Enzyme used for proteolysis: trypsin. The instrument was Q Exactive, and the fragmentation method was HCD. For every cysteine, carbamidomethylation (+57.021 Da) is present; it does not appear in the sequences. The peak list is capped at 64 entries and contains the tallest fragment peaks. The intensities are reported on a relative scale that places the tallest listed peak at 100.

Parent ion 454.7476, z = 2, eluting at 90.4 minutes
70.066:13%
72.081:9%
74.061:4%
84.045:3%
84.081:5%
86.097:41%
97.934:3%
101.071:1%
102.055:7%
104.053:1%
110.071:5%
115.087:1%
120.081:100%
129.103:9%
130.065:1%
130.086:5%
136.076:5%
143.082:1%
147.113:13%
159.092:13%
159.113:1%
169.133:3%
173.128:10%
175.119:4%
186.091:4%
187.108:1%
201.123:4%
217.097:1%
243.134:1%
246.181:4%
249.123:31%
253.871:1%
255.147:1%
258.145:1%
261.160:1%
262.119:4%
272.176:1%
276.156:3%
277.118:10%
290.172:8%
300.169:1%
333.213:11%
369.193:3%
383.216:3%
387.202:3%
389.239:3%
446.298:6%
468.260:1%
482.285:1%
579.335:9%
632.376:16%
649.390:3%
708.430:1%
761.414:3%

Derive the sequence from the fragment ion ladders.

Converting the precursor at m/z 454.7476 (2+) to neutral mass gives 907.481 Da.

y ions read from the C-terminal end; the starting point is water plus a proton (19.018):
y1 147.113: +128.095 = K
y2 246.181: +99.068 = V
y3 333.213: +87.032 = S
y4 446.298: +113.085 = L/I
y5 632.376: +186.078 = W
y6 761.414: +129.038 = E
Subtracting the last y ion from MH+: 147.07 = F

Calculated mass 907.480 Da; matched peptide FEWLSVK. Caveat: nothing in these steps tells L from I.

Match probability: 99%
Labelled peaks:
imm. F: 120.081
imm. L/I: 86.097
a2: 249.123
y5: 632.376
imm. W: 159.092
y1: 147.113
y3: 333.213
internal LS-CO: 173.128
b2: 277.118
y1-H2O: 129.103
imm. V: 72.081
imm. E: 102.055
y4: 446.298
y1-NH3: 130.086
imm. K-NH3: 84.081
y2: 246.181
internal LS: 201.123
imm. E-H2O: 84.045
internal WLS-H2O: 369.193
y6: 761.414
internal WLS: 387.202
internal SV-CO: 159.113
internal SV: 187.108
internal WL: 300.169
internal WL-CO: 272.176